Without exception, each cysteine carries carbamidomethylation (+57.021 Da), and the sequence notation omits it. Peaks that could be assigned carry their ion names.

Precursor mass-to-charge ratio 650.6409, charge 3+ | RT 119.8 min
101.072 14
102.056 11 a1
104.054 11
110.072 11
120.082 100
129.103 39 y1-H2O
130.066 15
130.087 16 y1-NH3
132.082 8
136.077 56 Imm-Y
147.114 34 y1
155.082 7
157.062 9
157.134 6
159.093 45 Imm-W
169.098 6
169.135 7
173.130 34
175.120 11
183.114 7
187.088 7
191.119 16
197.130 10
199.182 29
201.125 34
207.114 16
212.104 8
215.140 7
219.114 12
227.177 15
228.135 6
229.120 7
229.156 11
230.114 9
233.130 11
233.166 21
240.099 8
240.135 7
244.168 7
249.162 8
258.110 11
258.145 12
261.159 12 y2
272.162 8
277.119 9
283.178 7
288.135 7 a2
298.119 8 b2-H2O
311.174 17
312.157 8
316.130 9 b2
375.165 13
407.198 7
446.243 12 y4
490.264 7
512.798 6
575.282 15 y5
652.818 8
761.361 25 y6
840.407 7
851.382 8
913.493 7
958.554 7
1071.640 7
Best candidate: EWLSEAPYNVWEANNK 90%
Chemical formula: C89H124N22O28
Theoretical neutral mass: 1948.8955 Da
Mass error: +2.7 ppm
Bonds covered: 6 of 15
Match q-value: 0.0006
Taxon: Candida albicans
Observed mass: 1948.901 Da

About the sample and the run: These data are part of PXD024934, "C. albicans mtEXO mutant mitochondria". The biological material was derived from Candida albicans. Conditions of this sample: material: isolated mitochondria; extract: FASP trypsin digest. Proteins were proteolysed with trypsin. Precursors were fragmented using HCD; instrument: LTQ Orbitrap Elite.